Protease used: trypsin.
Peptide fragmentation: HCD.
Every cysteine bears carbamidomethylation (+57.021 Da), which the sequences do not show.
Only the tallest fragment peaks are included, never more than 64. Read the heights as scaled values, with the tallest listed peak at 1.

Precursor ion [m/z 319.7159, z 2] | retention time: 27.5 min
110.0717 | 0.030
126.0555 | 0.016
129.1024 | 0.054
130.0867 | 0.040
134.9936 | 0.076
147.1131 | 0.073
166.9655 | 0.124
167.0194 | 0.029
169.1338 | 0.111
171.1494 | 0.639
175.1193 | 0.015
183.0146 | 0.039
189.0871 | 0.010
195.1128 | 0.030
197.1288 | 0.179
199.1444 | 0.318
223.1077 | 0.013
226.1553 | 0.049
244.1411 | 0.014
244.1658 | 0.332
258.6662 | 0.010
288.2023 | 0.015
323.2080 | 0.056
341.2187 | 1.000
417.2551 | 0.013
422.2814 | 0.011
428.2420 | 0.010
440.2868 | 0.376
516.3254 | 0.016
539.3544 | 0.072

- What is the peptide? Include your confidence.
  VVVPPK
How sure: 0.99

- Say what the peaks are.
  129.1024: y1-H2O; 130.0867: y1-NH3; 147.1131: y1; 169.1338: int(VP-CO); 171.1494: a2; 195.1128: int(PP); 197.1288: int(VP); 199.1444: b2; 226.1553: y2-H2O; 244.1658: y2; 323.2080: y3-H2O; 341.2187: y3; 440.2868: y4; 539.3544: y5